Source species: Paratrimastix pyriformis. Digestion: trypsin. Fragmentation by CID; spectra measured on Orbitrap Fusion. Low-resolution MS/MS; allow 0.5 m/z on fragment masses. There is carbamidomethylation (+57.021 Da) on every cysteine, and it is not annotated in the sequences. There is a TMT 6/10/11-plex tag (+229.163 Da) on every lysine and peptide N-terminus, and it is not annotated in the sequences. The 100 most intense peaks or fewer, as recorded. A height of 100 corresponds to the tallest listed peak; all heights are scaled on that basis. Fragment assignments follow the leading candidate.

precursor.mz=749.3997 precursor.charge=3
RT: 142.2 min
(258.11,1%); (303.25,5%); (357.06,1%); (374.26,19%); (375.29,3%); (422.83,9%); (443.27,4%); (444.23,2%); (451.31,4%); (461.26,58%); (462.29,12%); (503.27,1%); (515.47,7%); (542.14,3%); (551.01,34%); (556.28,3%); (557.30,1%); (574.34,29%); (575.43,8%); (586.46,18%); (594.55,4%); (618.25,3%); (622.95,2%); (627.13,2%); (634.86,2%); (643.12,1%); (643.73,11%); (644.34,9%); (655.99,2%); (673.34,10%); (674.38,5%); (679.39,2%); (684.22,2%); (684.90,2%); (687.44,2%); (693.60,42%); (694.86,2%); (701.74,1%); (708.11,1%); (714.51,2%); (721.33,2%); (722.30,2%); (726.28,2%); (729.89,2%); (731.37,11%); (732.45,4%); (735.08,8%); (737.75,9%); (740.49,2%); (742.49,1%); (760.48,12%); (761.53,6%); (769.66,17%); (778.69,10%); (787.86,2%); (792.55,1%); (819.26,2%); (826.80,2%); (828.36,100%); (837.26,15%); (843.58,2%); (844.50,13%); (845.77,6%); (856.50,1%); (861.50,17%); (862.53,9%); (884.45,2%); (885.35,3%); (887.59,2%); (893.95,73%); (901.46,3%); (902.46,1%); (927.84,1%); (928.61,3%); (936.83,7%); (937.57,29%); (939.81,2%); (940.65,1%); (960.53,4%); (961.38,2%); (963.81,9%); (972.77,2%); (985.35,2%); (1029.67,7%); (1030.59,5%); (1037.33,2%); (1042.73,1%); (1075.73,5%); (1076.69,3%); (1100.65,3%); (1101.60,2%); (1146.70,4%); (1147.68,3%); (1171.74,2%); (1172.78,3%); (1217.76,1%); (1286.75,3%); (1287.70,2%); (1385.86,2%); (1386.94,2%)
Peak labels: y2 303.25, y3 374.26, y4 461.26, y5 574.34, y7 760.48, y8 861.50, y9 960.53, y10 1075.73, y11 1146.70, b4 618.25, b5 731.37, b6 844.50, b7 901.46, b8 1029.67, b9 1100.65, b9(2+) 551.01, b10 1171.74, b10(2+) 586.46, b11 1286.75, b11(2+) 643.73, b12(2+) 693.60, b15(2+) 837.26, b16(2+) 893.95, y4-H2O 443.27, y5-H2O 556.28, b14-H2O(2+) 778.69, b15-H2O(2+) 828.36, b18-H2O(2+) 963.81, y6 or y13(2+) 673.34, y3 M+1 375.29, y4 M+1 462.29, y5 M+1 575.43, b5 M+1 732.45, y7 M+1 761.53, y8 M+1 862.53, b7 M+1 902.46, y9 M+1 961.38, b8 M+1 1030.59, y10 M+1 1076.69, b9 M+1 1101.60, y11 M+1 1147.68, b11 M+1 1287.70
Best candidate: SADDLLGQAADVTSVLSAQR - 0.99
PTMs: only the fixed ones
Molecular formula: C91[13C]4H161N26[15N]O35
Precursor mass error: +0.9 ppm
Intensity explained: 75%
Cleavages seen: 14 of 19
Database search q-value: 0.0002
Taxon: Paratrimastix pyriformis
Precursor neutral mass: 2245.177 Da